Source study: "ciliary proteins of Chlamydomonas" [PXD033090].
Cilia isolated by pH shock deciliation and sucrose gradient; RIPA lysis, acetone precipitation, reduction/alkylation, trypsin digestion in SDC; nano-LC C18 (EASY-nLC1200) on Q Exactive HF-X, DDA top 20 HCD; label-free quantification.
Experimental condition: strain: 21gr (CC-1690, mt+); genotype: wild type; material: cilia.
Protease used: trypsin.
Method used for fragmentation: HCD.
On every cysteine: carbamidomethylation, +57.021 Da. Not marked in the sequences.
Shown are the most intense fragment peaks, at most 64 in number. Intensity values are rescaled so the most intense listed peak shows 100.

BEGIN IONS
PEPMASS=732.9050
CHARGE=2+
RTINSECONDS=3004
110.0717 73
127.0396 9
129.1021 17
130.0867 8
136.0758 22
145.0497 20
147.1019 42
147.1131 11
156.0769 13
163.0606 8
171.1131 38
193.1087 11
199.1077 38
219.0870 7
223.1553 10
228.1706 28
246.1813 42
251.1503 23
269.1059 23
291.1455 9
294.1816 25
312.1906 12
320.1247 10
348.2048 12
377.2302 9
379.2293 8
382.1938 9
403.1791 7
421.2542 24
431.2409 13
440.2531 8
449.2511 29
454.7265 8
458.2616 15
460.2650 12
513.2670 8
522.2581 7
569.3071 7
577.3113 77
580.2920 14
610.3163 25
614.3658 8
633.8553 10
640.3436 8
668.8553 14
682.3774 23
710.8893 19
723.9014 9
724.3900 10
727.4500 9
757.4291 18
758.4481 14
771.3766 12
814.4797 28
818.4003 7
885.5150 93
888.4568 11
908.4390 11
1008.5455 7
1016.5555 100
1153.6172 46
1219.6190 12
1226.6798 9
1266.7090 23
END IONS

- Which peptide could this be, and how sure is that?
  TPLHMASLRPDVK (high, 99%)

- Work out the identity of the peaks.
  147.1131: y1; 246.1813: y2; 458.2616: y4; 614.3658: y5; 727.4500: y6; 814.4797: y7; 885.5150: y8; 1016.5555: y9; 1153.6172: y10; 577.3113: y10^2; 1266.7090: y11; 633.8553: y11^2; 682.3774: y12^2; 199.1077: b2; 312.1906: b3; 449.2511: b4; 580.2920: b5; 1219.6190: b11; 610.3163: b11^2; 129.1021: y1-18; 130.0867: y1-17; 228.1706: y2-18; 440.2531: y4-18; 294.1816: b3-18; 431.2409: b4-18; 171.1131: a2; 421.2542: a4; 723.9014: precursor-18^2; 724.3900: precursor-17^2; 223.1553: internal-LH-28; 251.1503: internal-LH; 269.1059: internal-HM; 348.2048: internal-PLH; 382.1938: internal-LHM; 110.0717: H immonium

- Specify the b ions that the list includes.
  b2, b3, b4, b5 and b11.

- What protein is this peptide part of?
  Uncharacterized protein (CHLRE_17g735350v5, A0A2K3CRC2), residues 152 to 164.

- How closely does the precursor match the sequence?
  Theoretical m/z = 732.9032, thus error = +2.4 ppm.

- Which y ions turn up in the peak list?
  y1, y2, y4, y5, y6, y7, y8, y9, y10, y11 and y12.